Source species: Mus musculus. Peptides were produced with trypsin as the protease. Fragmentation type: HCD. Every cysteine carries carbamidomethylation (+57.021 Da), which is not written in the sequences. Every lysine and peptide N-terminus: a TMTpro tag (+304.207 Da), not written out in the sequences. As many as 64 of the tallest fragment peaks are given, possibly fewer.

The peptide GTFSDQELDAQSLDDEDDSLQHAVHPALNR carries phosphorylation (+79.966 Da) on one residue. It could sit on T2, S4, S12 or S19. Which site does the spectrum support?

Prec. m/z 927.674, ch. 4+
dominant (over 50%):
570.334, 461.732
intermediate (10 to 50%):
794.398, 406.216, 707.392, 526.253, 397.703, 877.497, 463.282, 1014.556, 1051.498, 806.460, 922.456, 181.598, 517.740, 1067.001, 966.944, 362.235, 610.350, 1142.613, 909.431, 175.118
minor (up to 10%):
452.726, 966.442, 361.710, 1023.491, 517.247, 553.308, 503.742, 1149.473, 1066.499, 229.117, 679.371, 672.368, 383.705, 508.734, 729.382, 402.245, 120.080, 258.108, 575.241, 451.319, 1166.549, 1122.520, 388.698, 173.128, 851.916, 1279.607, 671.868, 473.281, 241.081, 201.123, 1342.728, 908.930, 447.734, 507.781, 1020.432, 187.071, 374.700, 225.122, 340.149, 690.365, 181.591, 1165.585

The site is S4: GTFS(+79.97)DQELDAQSLDDEDDSLQHAVHPALNR. The fragment evidence, b2 at 463.282 and b3 at 610.350, agrees with S4 but not with T2. The site that agrees with b6 at 1020.432, y19++ at 1066.499 and b7 at 1149.473 is S4 and not S12. Placement on S4 fits y17++ at 966.442, y19++ at 1066.499 and b7 at 1149.473; placement on S19 does not.

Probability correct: 0.99
Fragment matches: 120.080 [imm. F], 173.128 [SL-CO internal], 175.118 [y1], 187.071 [DA internal], 201.123 [SL internal], 229.117 [LD internal], 258.108 [QE internal], 362.235 [b1], 402.245 [y3], 463.282 [b2], 473.281 [y4], 507.781 [y9++], 553.308 [y5-NH3], 570.334 [y5], 610.350 [b3], 671.868 [y12++], 672.368 [y12++ iso1], 679.371 [b4-H3PO4], 690.365 [y6-NH3], 707.392 [y6], 729.382 [y13++], 794.398 [b5-H3PO4], 806.460 [y7], 877.497 [y8], 908.930 [y16++], 909.431 [y16++ iso1], 922.456 [b6-H3PO4], 966.442 [y17++], 966.944 [y17++ iso1], 1014.556 [y9], 1020.432 [b6], 1051.498 [b7-H3PO4], 1066.499 [y19++], 1067.001 [y19++ iso1], 1142.613 [y10], 1149.473 [b7], 1279.607 [b9-H3PO4], 1342.728 [y12]